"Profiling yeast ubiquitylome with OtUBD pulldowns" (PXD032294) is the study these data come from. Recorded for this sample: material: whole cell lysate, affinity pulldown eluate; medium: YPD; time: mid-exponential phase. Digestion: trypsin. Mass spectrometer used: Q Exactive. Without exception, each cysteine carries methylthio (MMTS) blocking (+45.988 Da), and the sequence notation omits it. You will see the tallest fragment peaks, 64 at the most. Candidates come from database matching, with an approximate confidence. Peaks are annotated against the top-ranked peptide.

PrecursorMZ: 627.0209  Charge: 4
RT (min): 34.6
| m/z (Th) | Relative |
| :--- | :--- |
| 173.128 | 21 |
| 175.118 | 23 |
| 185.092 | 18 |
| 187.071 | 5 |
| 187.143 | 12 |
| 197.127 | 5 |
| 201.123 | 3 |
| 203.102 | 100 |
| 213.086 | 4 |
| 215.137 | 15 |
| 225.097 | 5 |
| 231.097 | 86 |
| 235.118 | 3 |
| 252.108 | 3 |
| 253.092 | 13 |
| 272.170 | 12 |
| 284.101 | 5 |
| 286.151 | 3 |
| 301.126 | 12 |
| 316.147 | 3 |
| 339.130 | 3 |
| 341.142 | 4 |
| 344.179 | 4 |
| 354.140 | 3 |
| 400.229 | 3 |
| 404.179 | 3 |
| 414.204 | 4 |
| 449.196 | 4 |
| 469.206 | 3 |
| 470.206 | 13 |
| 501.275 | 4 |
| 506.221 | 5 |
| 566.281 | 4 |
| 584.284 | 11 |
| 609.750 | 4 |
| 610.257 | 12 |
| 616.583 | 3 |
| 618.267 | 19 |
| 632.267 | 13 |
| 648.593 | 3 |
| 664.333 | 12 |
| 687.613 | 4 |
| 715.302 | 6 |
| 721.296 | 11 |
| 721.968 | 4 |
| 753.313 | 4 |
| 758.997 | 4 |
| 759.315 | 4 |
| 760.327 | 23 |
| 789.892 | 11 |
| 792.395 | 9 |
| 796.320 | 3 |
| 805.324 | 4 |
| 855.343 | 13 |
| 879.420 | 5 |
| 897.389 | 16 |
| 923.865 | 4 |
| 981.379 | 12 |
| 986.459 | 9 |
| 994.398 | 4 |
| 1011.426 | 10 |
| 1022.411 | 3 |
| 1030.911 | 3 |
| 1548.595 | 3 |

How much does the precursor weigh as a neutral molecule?
Result 2504.054 Da; calc: (m/z − 1.00728) × 4.

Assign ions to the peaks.
mz,ion
203.102,a2
231.097,b2
175.118,y1
760.327,y6
173.128,int. TV-CO
618.267,y10++
897.389,y7
215.137,int. IT
253.092,int. DH
855.343,y14++
632.267,y5
187.143,int. IT-CO
981.379,y16++
721.296,y18+++
1011.426,y8
197.127,int. IT-H2O
879.420,b8-H2O
225.097,int. SH
506.221,y8++
923.865,y15++
449.196,y7++
213.086,b2-H2O
687.613,y17+++
758.997,y19+++
609.750,y10-NH3++
344.179,b3
994.398,y8-NH3
796.320,b14-NH3++
1022.411,y17-NH3++
1030.911,y17++
316.147,int. TVD
201.123,int. TV
404.179,y3
252.108,int. HN
354.140,int. DHT

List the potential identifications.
{"TEITVDHTEEDSHNHQNNNDR": "99%"}

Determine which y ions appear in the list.
y1, y3, y5, y6, y7, y8, y10, y14, y15, y16, y17, y18 and y19.

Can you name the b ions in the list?
b2 and b3.